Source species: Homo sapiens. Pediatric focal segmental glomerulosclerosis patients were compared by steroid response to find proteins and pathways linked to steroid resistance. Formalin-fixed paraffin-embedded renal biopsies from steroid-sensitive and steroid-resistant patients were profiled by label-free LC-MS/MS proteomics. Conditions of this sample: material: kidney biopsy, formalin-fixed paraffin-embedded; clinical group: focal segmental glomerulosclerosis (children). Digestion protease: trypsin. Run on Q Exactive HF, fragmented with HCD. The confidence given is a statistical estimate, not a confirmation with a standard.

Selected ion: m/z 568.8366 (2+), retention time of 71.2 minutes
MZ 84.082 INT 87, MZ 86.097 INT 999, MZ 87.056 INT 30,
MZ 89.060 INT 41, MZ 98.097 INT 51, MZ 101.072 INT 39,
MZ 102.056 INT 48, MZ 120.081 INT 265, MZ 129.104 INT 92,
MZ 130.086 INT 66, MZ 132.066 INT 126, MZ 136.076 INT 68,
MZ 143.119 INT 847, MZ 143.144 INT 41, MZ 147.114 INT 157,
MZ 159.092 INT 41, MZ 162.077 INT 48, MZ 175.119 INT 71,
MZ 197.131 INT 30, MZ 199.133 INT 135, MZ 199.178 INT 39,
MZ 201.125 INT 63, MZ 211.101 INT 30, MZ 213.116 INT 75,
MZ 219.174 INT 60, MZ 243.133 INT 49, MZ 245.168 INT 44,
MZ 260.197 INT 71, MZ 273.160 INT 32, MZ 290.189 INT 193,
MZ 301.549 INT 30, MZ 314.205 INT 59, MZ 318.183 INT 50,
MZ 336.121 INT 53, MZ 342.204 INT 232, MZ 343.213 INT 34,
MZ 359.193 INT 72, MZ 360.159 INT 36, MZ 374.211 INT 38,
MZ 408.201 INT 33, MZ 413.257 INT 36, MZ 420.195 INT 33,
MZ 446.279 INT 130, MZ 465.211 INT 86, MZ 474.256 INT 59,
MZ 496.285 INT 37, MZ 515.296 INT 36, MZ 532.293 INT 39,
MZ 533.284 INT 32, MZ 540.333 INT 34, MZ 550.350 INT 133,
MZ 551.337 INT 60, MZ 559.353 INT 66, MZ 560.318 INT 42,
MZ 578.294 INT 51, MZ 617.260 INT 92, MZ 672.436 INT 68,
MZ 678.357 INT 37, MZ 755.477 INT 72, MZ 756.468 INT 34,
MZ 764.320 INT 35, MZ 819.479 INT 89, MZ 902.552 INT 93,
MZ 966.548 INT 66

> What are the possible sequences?
(cam)-LFM(ox)ILWLK (90%)

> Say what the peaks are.
y(1) +K = 147.11, y(2) +L = 260.20, y(3) +W = 446.28, y(4) +L = 559.35, y(5) +I = 672.44, y(6) +M(ox) = 819.48, y(7) +F = 966.55, b(2) +(cam)-LF = 318.18, b(3) +M(ox) = 465.21, b(4) +I = 578.29, y(1)-18 = 129.10, y(1)-17 = 130.09, y(6)-64 = 755.48, y(7)-64 = 902.55, a(1) = 143.12, a(2) = 290.19, precursor-17^2 = 560.32, internal M(ox)IL = 374.21, internal ILW = 413.26, Imm-K-17 = 84.08, Imm-L/I = 86.10, Imm-F = 120.08, Imm-W = 159.09